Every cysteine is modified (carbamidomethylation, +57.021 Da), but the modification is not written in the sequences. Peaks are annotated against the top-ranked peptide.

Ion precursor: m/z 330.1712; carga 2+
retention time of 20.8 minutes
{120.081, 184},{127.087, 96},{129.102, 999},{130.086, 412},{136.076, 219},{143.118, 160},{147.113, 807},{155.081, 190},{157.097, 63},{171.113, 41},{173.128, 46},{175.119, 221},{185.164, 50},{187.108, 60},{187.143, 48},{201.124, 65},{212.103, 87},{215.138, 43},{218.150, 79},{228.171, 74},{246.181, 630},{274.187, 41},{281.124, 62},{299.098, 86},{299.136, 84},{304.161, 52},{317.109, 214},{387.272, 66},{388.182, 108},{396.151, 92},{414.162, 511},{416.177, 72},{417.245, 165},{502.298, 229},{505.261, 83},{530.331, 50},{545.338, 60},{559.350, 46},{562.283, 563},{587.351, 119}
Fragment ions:
147.113: y1 +K
246.181: y2 +V
505.261: y5 +GSD
562.283: y6 +G
155.081: b2 +PG
212.103: b3 +G
299.136: b4 +S
414.162: b5 +D
129.102: y1-H2O
130.086: y1-NH3
228.171: y2-H2O
281.124: b4-H2O
396.151: b5-H2O
127.087: a2
317.109: internal-GGSD
Leading candidate: PGGSDVK
Confidence in the match: 99%
Elemental formula: C27H46N8O11
Precursor mass error: -1.1 ppm
Share of listed intensity explained: 67%
Bond coverage: 6 of 6
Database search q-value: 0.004
Neutral mass: 658.328 Da
Cleavage: one end was not made by the enzyme
Order not fixed by the main ion series: none

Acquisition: Digestion of the proteins employed trypsin. Acquisition: HCD on Q Exactive HF.